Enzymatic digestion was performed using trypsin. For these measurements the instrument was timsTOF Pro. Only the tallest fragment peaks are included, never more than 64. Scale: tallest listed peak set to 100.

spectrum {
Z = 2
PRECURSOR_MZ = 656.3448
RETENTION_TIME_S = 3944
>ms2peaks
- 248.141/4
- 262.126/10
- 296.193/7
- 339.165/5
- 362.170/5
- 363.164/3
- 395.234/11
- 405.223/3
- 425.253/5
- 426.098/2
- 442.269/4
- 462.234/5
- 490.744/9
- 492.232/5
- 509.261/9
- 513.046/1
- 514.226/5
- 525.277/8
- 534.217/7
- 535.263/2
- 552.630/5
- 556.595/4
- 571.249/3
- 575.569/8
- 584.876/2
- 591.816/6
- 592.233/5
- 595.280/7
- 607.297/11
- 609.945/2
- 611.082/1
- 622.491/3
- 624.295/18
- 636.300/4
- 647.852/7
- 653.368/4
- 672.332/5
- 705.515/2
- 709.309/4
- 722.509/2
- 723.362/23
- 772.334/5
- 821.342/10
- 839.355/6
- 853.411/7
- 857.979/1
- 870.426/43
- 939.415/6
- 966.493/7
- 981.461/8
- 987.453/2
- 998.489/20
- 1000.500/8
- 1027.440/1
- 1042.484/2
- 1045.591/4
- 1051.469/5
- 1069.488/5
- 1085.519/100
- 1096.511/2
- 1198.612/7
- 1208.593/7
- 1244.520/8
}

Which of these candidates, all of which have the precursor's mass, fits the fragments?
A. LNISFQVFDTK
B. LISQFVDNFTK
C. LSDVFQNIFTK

B, peptide LISQFVDNFTK. Totals of matched b and y ions: 1 for A, 8 for B and 2 for C.

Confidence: 0.99
Ion assignments:
ion	m/z
b3-18	296.19
FVD internal	362.17
SQF internal	363.16
y3	395.23
b4	442.27
SQFV internal	462.23
y8-18^2	490.74
y4	509.26
y5	624.30
y6	723.36
y7-17	853.41
y7	870.43
y8-17	981.46
y8	998.49
y9	1085.52
y10	1198.61